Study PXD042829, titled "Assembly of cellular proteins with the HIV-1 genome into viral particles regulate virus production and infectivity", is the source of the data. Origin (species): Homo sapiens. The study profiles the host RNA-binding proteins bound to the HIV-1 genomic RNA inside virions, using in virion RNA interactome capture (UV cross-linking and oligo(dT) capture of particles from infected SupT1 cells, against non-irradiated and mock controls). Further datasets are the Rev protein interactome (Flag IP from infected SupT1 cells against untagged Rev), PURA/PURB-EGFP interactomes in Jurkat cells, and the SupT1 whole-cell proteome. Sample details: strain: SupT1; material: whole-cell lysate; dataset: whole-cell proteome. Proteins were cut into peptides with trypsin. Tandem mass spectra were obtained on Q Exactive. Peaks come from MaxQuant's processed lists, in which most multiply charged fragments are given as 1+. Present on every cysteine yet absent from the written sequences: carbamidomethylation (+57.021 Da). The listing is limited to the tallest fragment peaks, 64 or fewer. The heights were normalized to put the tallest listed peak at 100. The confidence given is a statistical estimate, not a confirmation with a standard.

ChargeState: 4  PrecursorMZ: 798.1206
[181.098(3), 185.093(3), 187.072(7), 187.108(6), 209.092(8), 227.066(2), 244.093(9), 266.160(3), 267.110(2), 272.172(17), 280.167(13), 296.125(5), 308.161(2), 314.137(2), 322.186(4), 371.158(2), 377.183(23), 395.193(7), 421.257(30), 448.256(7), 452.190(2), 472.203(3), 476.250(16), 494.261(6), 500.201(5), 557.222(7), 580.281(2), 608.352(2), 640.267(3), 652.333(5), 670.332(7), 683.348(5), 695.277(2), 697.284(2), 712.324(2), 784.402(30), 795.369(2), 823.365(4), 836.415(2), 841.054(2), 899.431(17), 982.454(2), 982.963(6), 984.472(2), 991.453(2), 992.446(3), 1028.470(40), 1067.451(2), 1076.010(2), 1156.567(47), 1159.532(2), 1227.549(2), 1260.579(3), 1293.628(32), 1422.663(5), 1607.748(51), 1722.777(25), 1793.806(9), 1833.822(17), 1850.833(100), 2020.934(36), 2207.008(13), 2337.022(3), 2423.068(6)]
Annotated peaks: 322.19 -> y2 +FR | 421.26 -> y3 +V | 683.35 -> y5 +FD | 784.40 -> y6 +T | 899.43 -> y7 +D | 1028.47 -> y8 +E | 1156.57 -> y9 +K | 1293.63 -> y10 +H | 1422.66 -> y11 +E | 1607.75 -> y13 +GQ | 1722.78 -> y14 +D | 1793.81 -> y15 +A | 1850.83 -> y16 +G | 982.45 -> y17²⁺ +L | 2020.93 -> y18 +G | 2207.01 -> y20 +GE | 2423.07 -> y22 +SE | 1260.58 -> y23²⁺ +P | 670.33 -> b7 | 795.37 -> y13-H2O²⁺ | 1833.82 -> y16-NH3 | 1159.53 -> y21-H2O²⁺ | 209.09 -> b2-H2O | 308.16 -> b3-H2O | 395.19 -> b4-H2O | 494.26 -> b5-H2O | 652.33 -> b7-H2O | 836.42 -> b9-H2O | 185.09 -> internal-PS | 187.07 -> internal-EG | 187.11 -> internal-VS | 244.09 -> internal-GEG | 266.16 -> internal-HK | 267.11 -> internal-EH | 296.13 -> internal-PSE-H2O | 314.14 -> internal-PSE | 371.16 -> internal-PSEG | 452.19 -> internal-GQEH | 500.20 -> internal-PSEGE | 557.22 -> internal-PSEGEG
Top candidate: EPVSVGTPSEGEGLGADGQEHKEDTFDVFR 99%
Modifications: none
Bonds covered: 18 of 29
Protein match: SURP and G-patch domain-containing protein 2 (SUGP2, Q8IX01)
Protein positions: 1039-1068
Neutral mass: 3188.453 Da